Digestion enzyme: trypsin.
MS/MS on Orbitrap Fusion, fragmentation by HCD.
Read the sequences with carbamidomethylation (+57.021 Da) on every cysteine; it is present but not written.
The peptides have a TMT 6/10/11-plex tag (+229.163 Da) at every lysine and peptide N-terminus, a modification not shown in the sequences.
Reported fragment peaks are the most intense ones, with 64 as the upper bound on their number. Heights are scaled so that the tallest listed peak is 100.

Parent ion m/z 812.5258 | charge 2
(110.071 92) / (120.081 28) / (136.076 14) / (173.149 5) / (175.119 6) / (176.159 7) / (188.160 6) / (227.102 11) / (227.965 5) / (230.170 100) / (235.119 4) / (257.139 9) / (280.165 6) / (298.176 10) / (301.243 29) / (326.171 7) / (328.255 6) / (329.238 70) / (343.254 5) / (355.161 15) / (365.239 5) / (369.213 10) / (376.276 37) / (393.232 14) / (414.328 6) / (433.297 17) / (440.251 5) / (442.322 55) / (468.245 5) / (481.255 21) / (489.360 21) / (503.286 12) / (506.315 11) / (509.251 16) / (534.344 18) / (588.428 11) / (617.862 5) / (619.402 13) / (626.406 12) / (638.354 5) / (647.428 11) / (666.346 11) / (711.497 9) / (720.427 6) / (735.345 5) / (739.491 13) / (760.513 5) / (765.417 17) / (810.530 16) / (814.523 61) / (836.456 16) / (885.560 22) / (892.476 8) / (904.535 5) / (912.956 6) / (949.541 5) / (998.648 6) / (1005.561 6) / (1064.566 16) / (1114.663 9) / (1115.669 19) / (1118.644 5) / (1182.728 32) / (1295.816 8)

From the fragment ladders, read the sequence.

The precursor ion (m/z 812.5258, charge 2+) has a neutral mass of 1623.037 Da.

y ions, from the C-terminus, starting at water plus a proton (19.018):
y1 376.276: +357.258 = K(+229.16)
y2 489.360: +113.084 = L/I
y3 588.428: +99.068 = V
y5 814.523: +226.095 = possibly E + P
y6 885.560: +71.037 = A
y7 998.648: +113.088 = L/I
y9 1182.728: +184.080 = possibly P + S
y10 1295.816: +113.088 = L/I
The gap from the last y ion to the whole peptide (MH+) is 328.23, which corresponds to V with the terminal +229.16

b ladder, read from the N-terminal end, beginning with a proton (1.007):
b1 329.238: +328.231 = V with the terminal +229.16
b2 442.322: +113.084 = L/I
b4 626.406: +184.084 = possibly P + S
b5 739.491: +113.085 = L/I
b6 810.530: +71.039 = A

Partial sequence: VL{184.084}LA{226.095}VLK. I and L are not distinguished.

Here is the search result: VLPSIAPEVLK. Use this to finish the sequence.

184.084 Da is PS, whose residues add up to 184.085.
226.095 Da is PE, whose residues add up to 226.095.
Its calculated mass is 1623.038 Da, and the precursor gives 1623.037.

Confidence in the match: very high
Matched peaks: y1 376.28, y2 489.36, y3 588.43, y5 814.52, y6 885.56, y7 998.65, y9 1182.73, y10 1295.82, b1 329.24, b2 442.32, b4 626.41, b5 739.49, b6 810.53, a1 301.24, a2 414.33, a5 711.50, int LPS-H2O 280.17, int LPS 298.18, int PEV 326.17, int PSIA 369.21, cleaved tag 230.17